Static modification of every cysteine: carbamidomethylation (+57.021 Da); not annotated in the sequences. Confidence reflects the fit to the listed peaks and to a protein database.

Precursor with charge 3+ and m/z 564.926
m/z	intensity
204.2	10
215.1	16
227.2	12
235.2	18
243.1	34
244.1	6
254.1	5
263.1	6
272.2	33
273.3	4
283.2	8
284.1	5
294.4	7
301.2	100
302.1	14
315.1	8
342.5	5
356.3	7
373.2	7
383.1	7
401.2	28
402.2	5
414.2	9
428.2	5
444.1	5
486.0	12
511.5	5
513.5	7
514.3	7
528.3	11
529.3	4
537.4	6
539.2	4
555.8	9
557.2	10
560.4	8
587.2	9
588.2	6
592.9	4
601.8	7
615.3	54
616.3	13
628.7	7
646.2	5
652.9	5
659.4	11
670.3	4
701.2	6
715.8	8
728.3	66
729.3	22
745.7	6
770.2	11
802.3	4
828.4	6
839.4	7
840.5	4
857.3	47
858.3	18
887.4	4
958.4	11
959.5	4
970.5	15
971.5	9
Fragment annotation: 235.2: a(2), 263.1: b(2), 272.2: y(2)-NH3, 528.3: y(9)-H2O^2, 537.4: y(9)^2, 601.8: y(10)^2, 659.4: y(11)^2, 701.2: y(5), 715.8: y(12)^2, 802.3: y(6)
Leading candidate: DFIDEAAETHQFNR, high, 90%
Elemental formula: C73H105N21O26
Monoisotopic mass: 1691.7540 Da
Bond coverage: 6 of 13
Observed mass: 1691.756 Da
Order taken from the database: D1-F2, A6-E8, H10-R14

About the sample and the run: Species of origin: Bacillus subtilis subsp. subtilis NCIB 3610 = ATCC 6051 = DSM 10. Cleavage enzyme: trypsin. MS/MS fragmentation: HCD. Fragment tolerance: 0.5 m/z.